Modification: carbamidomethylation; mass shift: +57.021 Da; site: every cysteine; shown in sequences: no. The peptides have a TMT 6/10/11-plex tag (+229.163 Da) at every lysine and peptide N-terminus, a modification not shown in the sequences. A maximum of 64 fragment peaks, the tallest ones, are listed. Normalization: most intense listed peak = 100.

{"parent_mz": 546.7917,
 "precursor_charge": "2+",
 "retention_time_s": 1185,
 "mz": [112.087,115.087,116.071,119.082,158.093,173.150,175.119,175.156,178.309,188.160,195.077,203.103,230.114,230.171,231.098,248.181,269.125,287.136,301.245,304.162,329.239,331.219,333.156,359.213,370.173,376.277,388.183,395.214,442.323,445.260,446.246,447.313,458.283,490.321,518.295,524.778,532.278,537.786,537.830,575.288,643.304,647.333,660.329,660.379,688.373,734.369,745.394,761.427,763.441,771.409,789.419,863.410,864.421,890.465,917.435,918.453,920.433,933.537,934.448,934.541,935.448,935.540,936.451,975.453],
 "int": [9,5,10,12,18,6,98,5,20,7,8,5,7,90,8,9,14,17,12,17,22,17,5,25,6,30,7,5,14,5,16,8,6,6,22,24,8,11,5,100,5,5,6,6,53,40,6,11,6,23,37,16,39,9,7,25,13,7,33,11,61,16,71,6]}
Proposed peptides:
  ESELTER | 0.50
  ESEITER | 0.50
These differ only by I and L, which have the same mass.
Precursor neutral mass: 1091.569 Da
Fragment matches, taking the likeliest candidate:
* 112.087 = R-NH3 immonium
* 158.093 = y1-NH3
* 175.119 = y1
* 203.103 = internal TE-CO
* 230.171 = cleaved tag
* 231.098 = internal TE
* 287.136 = y2-NH3
* 304.162 = y2
* 331.219 = a1
* 359.213 = b1
* 388.183 = y3-NH3
* 446.246 = b2
* 518.295 = y4
* 537.786 = prec-H2O++
* 575.288 = b3
* 647.333 = y5
* 660.379 = a4
* 688.373 = b4
* 734.369 = y6
* 761.427 = a5
* 771.409 = b5-H2O
* 789.419 = b5

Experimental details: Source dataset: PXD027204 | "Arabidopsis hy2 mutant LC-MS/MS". Species: Arabidopsis thaliana. The sample: strain: Col-4; material: seedlings; genotype: wild type; medium: half-strength Murashige and Skoog, 1% sucrose, agar; fraction: 5. Protease used: trypsin. The measurements used Orbitrap Fusion Lumos as the mass spectrometer and HCD for fragmentation.